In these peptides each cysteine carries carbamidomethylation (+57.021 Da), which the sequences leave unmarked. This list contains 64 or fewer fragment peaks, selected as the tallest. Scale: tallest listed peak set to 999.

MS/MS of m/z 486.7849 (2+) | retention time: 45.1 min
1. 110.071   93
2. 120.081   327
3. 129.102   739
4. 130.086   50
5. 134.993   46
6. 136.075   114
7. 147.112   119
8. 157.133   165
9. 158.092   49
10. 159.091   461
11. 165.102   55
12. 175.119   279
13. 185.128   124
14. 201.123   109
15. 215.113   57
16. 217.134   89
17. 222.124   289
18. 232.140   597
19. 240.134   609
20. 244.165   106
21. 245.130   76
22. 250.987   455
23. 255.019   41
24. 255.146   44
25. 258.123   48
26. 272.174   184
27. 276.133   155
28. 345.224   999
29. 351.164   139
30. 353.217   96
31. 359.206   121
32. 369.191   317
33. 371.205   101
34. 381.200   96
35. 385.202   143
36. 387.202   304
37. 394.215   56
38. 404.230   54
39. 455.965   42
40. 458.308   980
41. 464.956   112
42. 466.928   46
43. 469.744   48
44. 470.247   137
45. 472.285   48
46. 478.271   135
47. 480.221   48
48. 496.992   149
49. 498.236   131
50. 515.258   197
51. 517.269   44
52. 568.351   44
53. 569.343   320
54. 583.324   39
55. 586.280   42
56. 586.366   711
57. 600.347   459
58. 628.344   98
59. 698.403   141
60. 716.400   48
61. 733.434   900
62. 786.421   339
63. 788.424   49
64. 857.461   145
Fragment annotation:
m/z 175.119: y1+
m/z 232.140: y2+
m/z 345.224: y3+
m/z 458.308: y4+
m/z 586.366: y5+
m/z 733.434: y6+
m/z 240.134: b2+
m/z 387.202: b3+
m/z 515.258: b4+
m/z 628.344: b5+
m/z 158.092: y1-NH3+
m/z 215.113: y2-NH3+
m/z 569.343: y5-NH3+
m/z 222.124: b2-H2O+
m/z 369.191: b3-H2O+
m/z 498.236: b4-NH3+
m/z 359.206: a3+
m/z 600.347: a5+
m/z 478.271: precursor-NH3++
m/z 276.133: int. FQ
m/z 404.230: int. KFQ
m/z 120.081: Imm-F
Candidate sequences: {"[Gln->pyro-Glu]-QKFQILGR": "99%"}
PTMs: cyclisation to pyroglutamate on the N-terminus; Mass error: -0.0 ppm; Protein match: Nucleolar protein 14 (NOP14, P78316); Taxon: Homo sapiens

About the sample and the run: Sample organism: Homo sapiens. Protein digestion was performed with trypsin. Tandem mass spectra were obtained by HCD.